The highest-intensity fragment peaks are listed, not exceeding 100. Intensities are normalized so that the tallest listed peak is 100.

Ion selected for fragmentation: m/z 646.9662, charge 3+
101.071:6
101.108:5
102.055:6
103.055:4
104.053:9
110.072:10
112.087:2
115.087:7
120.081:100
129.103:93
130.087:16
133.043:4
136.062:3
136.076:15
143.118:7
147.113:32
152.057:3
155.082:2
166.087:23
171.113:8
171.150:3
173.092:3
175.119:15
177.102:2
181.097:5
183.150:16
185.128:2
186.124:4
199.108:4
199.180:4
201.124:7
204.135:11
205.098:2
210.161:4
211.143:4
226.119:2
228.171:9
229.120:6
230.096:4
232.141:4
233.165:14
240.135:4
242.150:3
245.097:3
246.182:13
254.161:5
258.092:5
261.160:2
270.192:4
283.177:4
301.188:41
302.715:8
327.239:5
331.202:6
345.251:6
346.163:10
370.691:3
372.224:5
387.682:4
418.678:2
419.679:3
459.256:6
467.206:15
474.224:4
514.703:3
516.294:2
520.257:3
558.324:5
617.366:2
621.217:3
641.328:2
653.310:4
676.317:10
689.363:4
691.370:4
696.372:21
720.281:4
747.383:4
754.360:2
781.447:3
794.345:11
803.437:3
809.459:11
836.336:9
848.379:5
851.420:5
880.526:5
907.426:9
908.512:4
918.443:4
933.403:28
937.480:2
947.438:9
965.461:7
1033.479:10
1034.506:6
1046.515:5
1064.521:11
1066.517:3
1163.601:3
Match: RLS(ph)LEDLVPC(cam)C(cam)NAVGR
How sure: 99%
Elemental formula: C76H132N25O28PS2 | Theoretical neutral mass: 1937.8853 Da | Intensity explained: 17% | Backbone bonds with an ion: 9 of 15 | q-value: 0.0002 | Protein: Uncharacterized protein (NCU06709, Q7S7J2) | Protein positions: 236-251
Peak identities: 102.06 -> imm E; 112.09 -> imm R-NH3; 133.04 -> imm C(cam); 175.12 -> y1; 232.14 -> y2; 270.19 -> b2; 418.68 -> y7²⁺; 467.21 -> y8²⁺; 516.29 -> y5; 676.32 -> y6; 696.37 -> b6-H3PO4; 794.35 -> b6; 809.46 -> b7-H3PO4; 907.43 -> b7; 908.51 -> b8-H3PO4; 933.40 -> y8

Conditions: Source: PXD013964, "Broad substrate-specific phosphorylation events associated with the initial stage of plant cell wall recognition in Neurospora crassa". The sample derives from Neurospora crassa. Enzymatic digestion was performed using trypsin. Instrument: Q Exactive.